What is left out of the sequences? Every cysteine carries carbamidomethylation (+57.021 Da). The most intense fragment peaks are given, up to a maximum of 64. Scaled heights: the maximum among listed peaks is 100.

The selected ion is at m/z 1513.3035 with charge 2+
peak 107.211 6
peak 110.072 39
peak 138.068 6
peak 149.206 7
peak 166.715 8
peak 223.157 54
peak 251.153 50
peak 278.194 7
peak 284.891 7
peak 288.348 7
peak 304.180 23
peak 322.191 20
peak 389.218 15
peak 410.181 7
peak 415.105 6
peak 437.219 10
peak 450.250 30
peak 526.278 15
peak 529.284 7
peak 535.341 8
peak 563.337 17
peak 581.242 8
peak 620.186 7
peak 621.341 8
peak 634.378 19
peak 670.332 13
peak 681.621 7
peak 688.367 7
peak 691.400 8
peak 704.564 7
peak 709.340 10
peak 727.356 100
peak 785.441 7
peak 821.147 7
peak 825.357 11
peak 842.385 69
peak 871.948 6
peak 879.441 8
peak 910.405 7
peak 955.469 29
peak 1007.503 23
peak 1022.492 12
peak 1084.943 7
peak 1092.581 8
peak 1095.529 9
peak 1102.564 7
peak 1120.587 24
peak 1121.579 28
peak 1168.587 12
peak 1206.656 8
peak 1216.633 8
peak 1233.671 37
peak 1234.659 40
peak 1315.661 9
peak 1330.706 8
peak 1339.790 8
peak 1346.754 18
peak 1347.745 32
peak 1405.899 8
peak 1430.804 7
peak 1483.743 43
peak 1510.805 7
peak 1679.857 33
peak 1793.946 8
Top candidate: HIAQLAGNSDLILPVPAFNVIN[Deamidated]GGSHAGNK, probability 0.99
Precursor mass error: +4.7 ppm
Bond coverage: 19 of 29
Protein match: Gamma-enolase (ENO2, P09104)
Measured neutral mass: 3024.592 Da
Labelled peaks: imm(H) at 110.072 | a2 at 223.157 | b2 at 251.153 | b3-H2O at 304.180 | b3 at 322.191 | y4 at 389.218 | b4 at 450.250 | y5 at 526.278 | int(PAFNV) at 529.284 | a5 at 535.341 | b5 at 563.337 | b6 at 634.378 | y7 at 670.332 | b7 at 691.400 | y8-H2O at 709.340 | y8 at 727.356 | y9-NH3 at 825.357 | y9 at 842.385 | y10 at 955.469 | b10 at 1007.503 | b11-H2O at 1102.564 | b11 at 1120.587 | y12 at 1168.587 | b12-NH3 at 1216.633 | b12 at 1233.671 | y13 at 1315.661 | b13 at 1346.754 | y15 at 1483.743 | y17 at 1679.857

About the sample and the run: Sampled organism(s): Homo sapiens. Experimental condition: clinical group: histologically normal; time: adult; material: retina; extract: SDS-PAGE gel protein fractionation; method: gel fractionation, LTQ Orbitrap Velos; fraction: 16. Proteolysis: trypsin. Fragmentation | HCD.